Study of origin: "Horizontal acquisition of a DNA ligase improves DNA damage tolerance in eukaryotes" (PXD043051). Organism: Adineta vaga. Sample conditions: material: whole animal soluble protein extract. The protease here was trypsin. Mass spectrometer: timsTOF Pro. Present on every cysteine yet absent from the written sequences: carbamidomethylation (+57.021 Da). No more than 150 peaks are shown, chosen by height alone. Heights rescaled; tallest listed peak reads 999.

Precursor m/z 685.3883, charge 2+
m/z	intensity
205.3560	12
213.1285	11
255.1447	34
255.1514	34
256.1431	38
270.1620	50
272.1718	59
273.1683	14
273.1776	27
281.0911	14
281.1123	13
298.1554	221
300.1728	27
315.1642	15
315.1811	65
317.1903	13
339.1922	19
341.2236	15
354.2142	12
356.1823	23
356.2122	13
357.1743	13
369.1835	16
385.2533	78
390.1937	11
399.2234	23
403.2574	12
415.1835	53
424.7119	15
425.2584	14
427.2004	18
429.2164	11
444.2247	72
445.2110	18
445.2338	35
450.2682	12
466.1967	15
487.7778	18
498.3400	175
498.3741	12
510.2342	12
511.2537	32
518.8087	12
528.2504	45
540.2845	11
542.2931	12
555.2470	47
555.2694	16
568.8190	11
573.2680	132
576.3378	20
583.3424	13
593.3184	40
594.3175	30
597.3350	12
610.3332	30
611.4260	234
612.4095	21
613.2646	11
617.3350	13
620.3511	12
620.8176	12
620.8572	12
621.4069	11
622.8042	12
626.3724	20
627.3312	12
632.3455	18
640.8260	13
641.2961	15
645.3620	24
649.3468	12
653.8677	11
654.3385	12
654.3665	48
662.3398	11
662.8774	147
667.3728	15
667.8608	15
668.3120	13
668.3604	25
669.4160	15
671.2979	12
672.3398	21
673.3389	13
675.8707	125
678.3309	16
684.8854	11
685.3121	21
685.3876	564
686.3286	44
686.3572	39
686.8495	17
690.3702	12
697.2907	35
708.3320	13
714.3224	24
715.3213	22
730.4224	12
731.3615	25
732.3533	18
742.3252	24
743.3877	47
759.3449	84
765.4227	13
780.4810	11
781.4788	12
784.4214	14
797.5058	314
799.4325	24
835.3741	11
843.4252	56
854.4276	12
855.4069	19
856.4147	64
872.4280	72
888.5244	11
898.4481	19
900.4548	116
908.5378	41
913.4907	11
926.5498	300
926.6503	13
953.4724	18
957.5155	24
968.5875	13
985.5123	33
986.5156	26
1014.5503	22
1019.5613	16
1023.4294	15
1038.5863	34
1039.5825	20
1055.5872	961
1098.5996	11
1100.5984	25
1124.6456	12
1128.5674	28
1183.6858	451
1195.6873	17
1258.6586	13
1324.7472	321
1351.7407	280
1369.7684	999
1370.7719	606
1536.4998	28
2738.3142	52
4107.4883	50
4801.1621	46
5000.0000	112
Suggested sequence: WKEEWLLLPR
ID confidence: secure
Not ruled out: none close
Modifications: none; Theoretical neutral mass: 1368.7554 Da; Mass error: +4.8 ppm; Bond coverage: 8 of 9; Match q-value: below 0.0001; Measured neutral mass: 1368.762 Da
Ion assignments: 255.14 [y2-NH3+] | 272.17 [y2+] | 298.16 [b2-NH3+] | 300.17 [int(WL)] | 315.18 [b2+] | 385.25 [y3+] | 427.20 [b3-NH3+] | 429.22 [int(EWL)] | 444.22 [b3+] | 498.34 [y4+] | 573.27 [b4+] | 583.34 [y9-H2O++] | 611.43 [y5+] | 685.39 [prec++] | 742.33 [b5-NH3+] | 759.34 [b5+] | 780.48 [y6-NH3+] | 797.51 [y6+] | 854.43 [b6-H2O+] | 855.41 [b6-NH3+] | 872.43 [b6+] | 908.54 [y7-H2O+] | 926.55 [y7+] | 957.52 [a7+] | 985.51 [b7+] | 986.52 [b7+ isotope] | 1055.59 [y8+] | 1098.60 [b8+] | 1183.69 [y9+] | 1369.77 [prec+] | 1370.77 [prec+ isotope]